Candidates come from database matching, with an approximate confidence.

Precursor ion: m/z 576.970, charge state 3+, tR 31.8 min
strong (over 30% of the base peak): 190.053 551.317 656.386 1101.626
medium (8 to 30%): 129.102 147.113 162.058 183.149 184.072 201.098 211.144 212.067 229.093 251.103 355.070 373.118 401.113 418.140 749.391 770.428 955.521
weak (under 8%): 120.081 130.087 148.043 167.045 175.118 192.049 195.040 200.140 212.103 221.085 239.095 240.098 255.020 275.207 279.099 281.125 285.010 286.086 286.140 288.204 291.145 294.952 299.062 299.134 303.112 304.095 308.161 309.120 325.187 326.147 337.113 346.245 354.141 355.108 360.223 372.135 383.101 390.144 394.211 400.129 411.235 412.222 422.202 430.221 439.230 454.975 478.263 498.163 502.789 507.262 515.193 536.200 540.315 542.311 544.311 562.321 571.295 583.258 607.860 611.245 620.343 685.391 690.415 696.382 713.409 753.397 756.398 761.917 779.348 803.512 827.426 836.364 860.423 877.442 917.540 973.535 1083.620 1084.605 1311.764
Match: (+42.01)-M(+15.99)NNPIPSNLKSEAKK
Match probability: 99%
Theoretical neutral mass: 1727.8876 Da
Matched intensity: 70%
Backbone bonds with an ion: 12 of 14
Source protein: SH3 domain-containing YSC84-like protein 1 (SH3YL1, Q96HL8)
Species: Homo sapiens
Precursor neutral mass: 1727.888 Da
Order taken from the database: N8-L9, S11-E12
Fragment annotation:
129.102 y(1)-H2O
130.087 y(1)-NH3
147.113 y(1)
162.058 a(1)
183.149 int. PI-CO
190.053 b(1)
200.140 int. AK
201.098 int. NN-CO
211.144 int. PI
212.103 int. NP
229.093 int. NN
240.098 b(2)-CH4SO
275.207 y(2)
281.125 int. PSN-H2O
286.086 b(2)-H2O
299.134 int. PSN
304.095 b(2)
325.187 int. NPI
326.147 int. NNP
346.245 y(3)
354.141 b(3)-CH4SO
390.144 a(3)
400.129 b(3)-H2O
401.113 b(3)-NH3
412.222 int. IPSN
418.140 b(3)
439.230 int. NNPI
498.163 b(4)-NH3
502.789 y(9) 2+
515.193 b(4)
540.315 int. PSNLK
542.311 y(10)-H2O 2+
544.311 y(5)-H2O
551.317 y(10) 2+
562.321 y(5)
571.295 p-NH3 3+
607.860 y(11) 2+
611.245 b(5)-NH3
656.386 y(12) 2+
690.415 y(6)
713.409 y(13) 2+
761.917 y(14)-NH3 2+
770.428 y(14) 2+
917.540 y(8)
1083.620 y(10)-H2O
1084.605 y(10)-NH3
1101.626 y(10)
1311.764 y(12)

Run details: Derived from Homo sapiens. Protease for the digest: trypsin. The fragmentation method was HCD.